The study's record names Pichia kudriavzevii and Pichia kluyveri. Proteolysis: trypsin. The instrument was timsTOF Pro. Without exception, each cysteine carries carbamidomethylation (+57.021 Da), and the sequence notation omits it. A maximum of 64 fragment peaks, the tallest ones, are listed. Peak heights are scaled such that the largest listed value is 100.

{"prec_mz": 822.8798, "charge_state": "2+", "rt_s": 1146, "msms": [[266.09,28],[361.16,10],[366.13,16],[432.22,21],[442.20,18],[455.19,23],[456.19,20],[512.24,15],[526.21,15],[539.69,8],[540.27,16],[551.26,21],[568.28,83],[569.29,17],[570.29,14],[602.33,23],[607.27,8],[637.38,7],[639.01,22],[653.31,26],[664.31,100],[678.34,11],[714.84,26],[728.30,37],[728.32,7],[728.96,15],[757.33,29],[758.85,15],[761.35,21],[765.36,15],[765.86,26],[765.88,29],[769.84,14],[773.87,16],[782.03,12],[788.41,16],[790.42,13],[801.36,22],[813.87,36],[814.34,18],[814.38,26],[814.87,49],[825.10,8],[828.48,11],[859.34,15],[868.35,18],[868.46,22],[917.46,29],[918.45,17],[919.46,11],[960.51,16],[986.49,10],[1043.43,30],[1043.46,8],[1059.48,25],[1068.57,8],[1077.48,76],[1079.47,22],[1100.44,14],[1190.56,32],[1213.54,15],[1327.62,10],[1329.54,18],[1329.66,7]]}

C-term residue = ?
Arginine, symbol R.

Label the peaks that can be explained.
| m/z | ion |
|---|---|
| 432.22 | y4 |
| 602.33 | y6 +GI |
| 788.41 | y7 +W |
| 917.46 | y8 +E |
| 1077.48 | y9 +C |
| 1190.56 | y10 +L |
| 1327.62 | y11 +H |
| 664.31 | y11(2+) |
| 714.84 | y12(2+) +T |
| 765.36 | y13(2+) +T |
| 455.19 | b4 |
| 568.28 | b5 +L |
| 728.30 | b6 +C |
| 1043.43 | b8 +EW |
| 1100.44 | b9 +G |
| 1213.54 | b10 +I |
| 607.27 | b10(2+) |
| 1059.48 | y9-H2O |
| 813.87 | parent-H2O(2+) |
| 765.86 | y13(2+) isotope |

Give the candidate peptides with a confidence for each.
DTTHLCEWGIDAAR
Estimated confidence: firm

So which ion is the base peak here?
The ion at m/z 664.31 is y11(2+), corresponding to the last 11 residues (HLCEWGIDAAR), charge 2+.